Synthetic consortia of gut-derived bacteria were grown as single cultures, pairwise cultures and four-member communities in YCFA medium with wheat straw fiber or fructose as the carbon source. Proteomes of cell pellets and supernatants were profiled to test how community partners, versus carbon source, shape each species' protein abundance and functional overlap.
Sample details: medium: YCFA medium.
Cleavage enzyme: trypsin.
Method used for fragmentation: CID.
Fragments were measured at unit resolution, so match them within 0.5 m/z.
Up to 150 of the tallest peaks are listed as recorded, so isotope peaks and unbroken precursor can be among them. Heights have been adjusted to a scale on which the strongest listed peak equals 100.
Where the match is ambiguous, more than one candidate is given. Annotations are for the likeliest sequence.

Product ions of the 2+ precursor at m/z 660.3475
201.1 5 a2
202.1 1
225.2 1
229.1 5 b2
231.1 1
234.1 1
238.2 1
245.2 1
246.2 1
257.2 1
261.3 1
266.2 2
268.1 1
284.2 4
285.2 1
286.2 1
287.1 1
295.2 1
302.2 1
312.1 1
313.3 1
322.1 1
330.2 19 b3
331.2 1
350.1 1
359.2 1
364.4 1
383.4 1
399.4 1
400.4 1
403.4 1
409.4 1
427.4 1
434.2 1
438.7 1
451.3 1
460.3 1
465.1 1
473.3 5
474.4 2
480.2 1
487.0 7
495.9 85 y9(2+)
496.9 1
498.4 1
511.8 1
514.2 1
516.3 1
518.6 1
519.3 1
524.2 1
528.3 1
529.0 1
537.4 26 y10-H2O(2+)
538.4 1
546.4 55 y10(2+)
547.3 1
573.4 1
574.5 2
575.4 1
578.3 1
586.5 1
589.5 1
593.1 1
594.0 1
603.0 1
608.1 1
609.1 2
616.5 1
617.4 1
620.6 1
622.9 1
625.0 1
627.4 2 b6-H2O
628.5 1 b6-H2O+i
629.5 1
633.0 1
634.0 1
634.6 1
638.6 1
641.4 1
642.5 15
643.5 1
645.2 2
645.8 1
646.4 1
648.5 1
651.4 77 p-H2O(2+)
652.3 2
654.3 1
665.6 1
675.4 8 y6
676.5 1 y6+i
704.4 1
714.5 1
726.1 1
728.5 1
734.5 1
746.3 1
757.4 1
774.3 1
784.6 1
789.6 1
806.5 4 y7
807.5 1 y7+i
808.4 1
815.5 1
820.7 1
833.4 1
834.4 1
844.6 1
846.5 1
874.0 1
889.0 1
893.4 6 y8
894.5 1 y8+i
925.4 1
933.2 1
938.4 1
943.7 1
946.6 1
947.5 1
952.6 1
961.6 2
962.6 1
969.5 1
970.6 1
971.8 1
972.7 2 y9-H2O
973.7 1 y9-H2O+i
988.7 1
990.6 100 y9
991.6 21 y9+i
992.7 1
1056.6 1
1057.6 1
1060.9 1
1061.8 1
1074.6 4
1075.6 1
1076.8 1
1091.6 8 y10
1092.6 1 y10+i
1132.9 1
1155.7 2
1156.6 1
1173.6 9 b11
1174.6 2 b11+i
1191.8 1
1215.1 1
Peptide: DLTPSMTSQIVK
P(correct): 0.99
Alternatives: none found
Formula: C56H98N14O20S
Matched intensity: 81%
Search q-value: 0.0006
Taxon: Butyrivibrio fibrisolvens
Measured neutral mass: 1318.680 Da
Stretches of unproven order: D1-L2, T7-V11